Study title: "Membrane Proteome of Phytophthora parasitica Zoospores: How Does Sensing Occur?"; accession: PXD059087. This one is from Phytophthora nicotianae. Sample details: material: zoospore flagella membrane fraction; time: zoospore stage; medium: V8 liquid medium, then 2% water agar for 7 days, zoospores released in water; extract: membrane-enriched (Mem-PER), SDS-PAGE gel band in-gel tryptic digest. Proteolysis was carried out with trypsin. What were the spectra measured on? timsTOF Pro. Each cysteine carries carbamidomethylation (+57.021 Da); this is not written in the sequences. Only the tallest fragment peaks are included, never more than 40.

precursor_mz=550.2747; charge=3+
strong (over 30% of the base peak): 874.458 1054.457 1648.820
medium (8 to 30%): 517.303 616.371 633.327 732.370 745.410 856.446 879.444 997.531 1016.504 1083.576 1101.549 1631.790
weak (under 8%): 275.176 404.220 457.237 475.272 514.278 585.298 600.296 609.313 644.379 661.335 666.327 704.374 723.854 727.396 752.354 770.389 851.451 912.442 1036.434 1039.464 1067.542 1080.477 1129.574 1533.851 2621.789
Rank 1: LREDFAFHLSDNGK
Posterior probability: 90%
Next best: -
Theoretical neutral mass: 1647.8005 Da; Bonds covered: 6 of 13; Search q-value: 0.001; Stretches of unproven order: L1-F5, S10-D11, N12-K14
What each peak is: 600.296 [b10-NH3++]; 633.327 [y6]; 661.335 [b5]; 666.327 [b11++]; 704.374 [a6]; 732.370 [b6]; 770.389 [y7]; 851.451 [a7]; 879.444 [b7]; 1016.504 [b8]; 1129.574 [b9]; 1648.820 [parent]